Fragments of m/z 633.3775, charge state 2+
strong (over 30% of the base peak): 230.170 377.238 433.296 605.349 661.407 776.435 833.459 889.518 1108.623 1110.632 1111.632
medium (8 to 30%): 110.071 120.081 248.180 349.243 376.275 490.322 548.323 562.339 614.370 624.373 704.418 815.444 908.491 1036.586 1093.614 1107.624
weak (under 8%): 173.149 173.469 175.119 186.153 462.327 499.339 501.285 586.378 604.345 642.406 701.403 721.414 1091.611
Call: (tmt)-FIDVEGK(tmt) [99%]
Mods: a TMT 6/10/11-plex tag on the N-terminus and a TMT 6/10/11-plex tag on K7; Theoretical neutral mass: 1264.7433 Da; Matched intensity: 61%; From protein: Putative calcium ion binding protein (CTHT_0001950, G0RZ74); Species: Chaetomium thermophilum
Explained peaks:
mz,ion
376.275,y1
433.296,y2
562.339,y3
661.407,y4
776.435,y5
889.518,y6
377.238,b1
490.322,b2
605.349,b3
704.418,b4
833.459,b5
815.444,b5-H2O
349.243,a1
462.327,a2
624.373,parent-H2O^2
120.081,imm(F)
230.170,whole tag

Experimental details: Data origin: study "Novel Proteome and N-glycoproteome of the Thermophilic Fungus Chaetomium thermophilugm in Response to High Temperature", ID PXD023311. The sample was sourced from Thermochaetoides thermophila. Conditions of this sample: strain: CGMCC 3.17990; material: mycelium; medium: CCM medium; time: 3 days growth; temperature: 30, 50 and 55 °C mixed in one TMT set; fraction: 18. Cleavage enzyme: trypsin. The spectra come from Q Exactive Plus, and fragmentation was by HCD.